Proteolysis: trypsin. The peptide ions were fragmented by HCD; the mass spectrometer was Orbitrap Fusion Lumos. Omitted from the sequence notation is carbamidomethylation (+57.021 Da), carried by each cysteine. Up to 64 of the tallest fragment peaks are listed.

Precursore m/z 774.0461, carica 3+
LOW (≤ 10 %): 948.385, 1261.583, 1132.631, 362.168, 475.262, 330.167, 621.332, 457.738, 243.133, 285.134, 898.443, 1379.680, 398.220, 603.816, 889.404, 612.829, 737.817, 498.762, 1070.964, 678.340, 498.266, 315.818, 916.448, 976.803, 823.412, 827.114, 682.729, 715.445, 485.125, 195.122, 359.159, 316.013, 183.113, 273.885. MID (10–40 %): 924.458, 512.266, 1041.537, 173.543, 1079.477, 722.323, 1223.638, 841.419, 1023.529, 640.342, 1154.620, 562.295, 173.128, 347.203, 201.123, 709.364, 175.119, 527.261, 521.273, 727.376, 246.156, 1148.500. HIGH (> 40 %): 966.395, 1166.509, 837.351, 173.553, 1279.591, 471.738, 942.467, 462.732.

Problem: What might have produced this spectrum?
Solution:
1. HFLELSNTVLSLEDCSQTAR, probability 99%

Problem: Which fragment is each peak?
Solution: {"internal LS-CO": 173.128, "y1": 175.119, "internal LS-H2O": 183.113, "internal LS": 201.123, "internal LE": 243.133, "y2": 246.156, "b2": 285.134, "internal ELS": 330.167, "y3": 347.203, "b3": 398.220, "b8-H2O²⁺": 462.732, "b8²⁺": 471.738, "y4": 475.262, "b9-H2O²⁺": 512.266, "b9²⁺": 521.273, "b4": 527.261, "y5": 562.295, "b11²⁺": 621.332, "b5": 640.342, "b6-H2O": 709.364, "y6": 722.323, "b6": 727.376, "b7-H2O": 823.412, "y7": 837.351, "b7": 841.419, "b8-H2O": 924.458, "b8": 942.467, "y8-H2O": 948.385, "y8": 966.395, "b9-H2O": 1023.529, "b9": 1041.537, "y9": 1079.477, "y10-H2O": 1148.500, "b10": 1154.620, "y10": 1166.509, "b11-H2O": 1223.638, "y11-H2O": 1261.583, "y11": 1279.591}

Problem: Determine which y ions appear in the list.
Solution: y1, y2, y3, y4, y5, y6, y7, y8, y9, y10 and y11.